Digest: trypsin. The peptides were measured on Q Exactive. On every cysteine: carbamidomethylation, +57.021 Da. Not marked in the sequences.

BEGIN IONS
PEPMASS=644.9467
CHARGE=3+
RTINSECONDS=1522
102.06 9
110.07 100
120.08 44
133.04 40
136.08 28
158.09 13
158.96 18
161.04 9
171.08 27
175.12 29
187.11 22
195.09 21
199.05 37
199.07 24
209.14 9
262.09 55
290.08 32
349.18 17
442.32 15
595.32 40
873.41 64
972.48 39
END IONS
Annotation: 175.12 is y1 +R | 349.18 is y3 +SS | 595.32 is y5 +FV | 873.41 is y7 +YD | 972.48 is y8 +V | 290.08 is b2 +CE | 158.09 is y1-NH3 | 133.04 is a1 | 262.09 is a2 | 187.11 is VS internal | 195.09 is GH internal | 102.06 is imm(E) | 110.07 is imm(H) | 120.08 is imm(F) | 136.08 is imm(Y)
Match: CEASDGFGHVYDFVSSR (prob. 0.90)
Modified residues: only the fixed ones | Formula: C83H117N23O29S | Error: +3.8 ppm | Residues the ladder does not order: C1-E2, A3-H9, Y11-D12, F13-V14